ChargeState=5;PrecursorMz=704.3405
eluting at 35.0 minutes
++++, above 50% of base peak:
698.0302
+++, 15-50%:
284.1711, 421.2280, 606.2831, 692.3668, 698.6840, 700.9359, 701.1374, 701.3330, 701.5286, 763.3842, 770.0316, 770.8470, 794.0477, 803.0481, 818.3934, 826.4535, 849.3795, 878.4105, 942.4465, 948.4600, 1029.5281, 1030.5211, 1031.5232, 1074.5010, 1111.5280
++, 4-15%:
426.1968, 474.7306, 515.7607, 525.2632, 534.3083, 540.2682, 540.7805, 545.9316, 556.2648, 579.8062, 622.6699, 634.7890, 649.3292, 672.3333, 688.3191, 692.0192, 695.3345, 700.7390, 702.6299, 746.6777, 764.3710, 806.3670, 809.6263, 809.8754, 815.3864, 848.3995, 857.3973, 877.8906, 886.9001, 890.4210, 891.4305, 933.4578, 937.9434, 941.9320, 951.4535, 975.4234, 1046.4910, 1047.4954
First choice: FYGRNSSYVHGGVDASGKPQEAVYGQNDIHHK (99%)
Molecular formula: C154H225N47O49
Theoretical neutral mass: 3516.6559 Da
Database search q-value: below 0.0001
Precursor neutral mass: 3516.666 Da
Annotation: 1074.5010 [b9]; 770.0316 [b22³⁺]; 701.3330 [parent-NH3⁵⁺ 2nd isotope]; 701.1374 [parent-NH3⁵⁺ isotope]; 803.0481 [b23³⁺]; 700.9359 [parent-NH3⁵⁺]; 763.3842 [y6]; 698.6840 [y19³⁺]; 818.3934 [y14²⁺]; 701.5286 [parent-NH3⁵⁺ 3rd isotope]; 948.4600 [y8]; 1111.5280 [y9]; 606.2831 [b10²⁺]; 284.1711 [y2]; 421.2280 [y3]; 849.3795 [b16²⁺]; 975.4234 [b8]; 941.9320 [b18²⁺]; 545.9316 [y14³⁺]; 891.4305 [y7]; 809.8754 [y14-NH3²⁺]; 815.3864 [y23³⁺]; 649.3292 [y5]; 556.2648 [y9²⁺]; 634.7890 [b11²⁺]; 877.8906 [b17²⁺]; 848.3995 [y24³⁺]; 857.3973 [b24³⁺]; 700.7390 [parent-H2O⁵⁺]; 1047.4954 [y19²⁺]; 426.1968 [int. PQEA]; 525.2632 [int. PQEAV]; 534.3083 [y4]; 474.7306 [y8²⁺]

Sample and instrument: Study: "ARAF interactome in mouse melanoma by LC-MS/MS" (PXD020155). The biological source of the sample is Mus musculus. Recorded for this sample: strain: NRAS-mutated mouse melanoma cells; material: cultured melanoma cells; medium: HAM F-12 with 10% fetal bovine serum; extract: anti-ARAF immunoprecipitation, on-bead tryptic digest. Cleaved with trypsin. Instrument: Q Exactive HF-X; fragmentation: HCD.